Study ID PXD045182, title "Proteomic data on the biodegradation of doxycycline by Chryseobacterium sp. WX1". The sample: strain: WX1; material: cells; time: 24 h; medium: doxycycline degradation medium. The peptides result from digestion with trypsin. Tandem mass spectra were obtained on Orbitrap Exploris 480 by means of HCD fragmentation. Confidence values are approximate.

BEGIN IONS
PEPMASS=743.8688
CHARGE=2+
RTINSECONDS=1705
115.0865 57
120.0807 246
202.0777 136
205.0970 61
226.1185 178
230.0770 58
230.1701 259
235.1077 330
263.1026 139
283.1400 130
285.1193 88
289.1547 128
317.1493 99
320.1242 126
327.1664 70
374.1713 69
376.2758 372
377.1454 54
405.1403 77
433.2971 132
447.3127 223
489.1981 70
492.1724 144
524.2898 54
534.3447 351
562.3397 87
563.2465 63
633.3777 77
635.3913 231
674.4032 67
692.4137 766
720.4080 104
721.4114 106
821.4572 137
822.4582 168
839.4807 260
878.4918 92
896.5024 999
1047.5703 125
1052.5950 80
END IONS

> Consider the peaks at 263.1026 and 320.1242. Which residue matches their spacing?
Peak-to-peak difference 57.0216; matches glycine (G), residue mass 57.0215.

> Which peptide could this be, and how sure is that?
{"DFGDGVGFGTSAK(+229.16)": "99%"}

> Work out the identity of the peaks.
y7: 896.5024
y5: 692.4137
y1: 376.2758
y3: 534.3447
a2: 235.1077
y6: 839.4807
whole tag: 230.1701
Imm-F: 120.0807
y4: 635.3913
y2: 447.3127
y6-NH3: 822.4582
b5: 492.1724
b2: 263.1026
b3: 320.1242
y7-H2O: 878.4918
y9: 1052.5950
y5-H2O: 674.4032
int. FG: 205.0970
int. GDG: 230.0770
int. FGDG: 377.1454

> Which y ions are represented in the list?
y1, y2, y3, y4, y5, y6, y7 and y9.

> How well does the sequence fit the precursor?
From the calculated m/z, 743.8724, an error of -4.9 ppm follows.

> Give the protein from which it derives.
ATP-dependent Clp protease ATP-binding subunit (EG352_15105, A0AAD1DXE3, Chryseobacterium indologenes), residues 689 to 701; it is shared, with other genes numbering 4.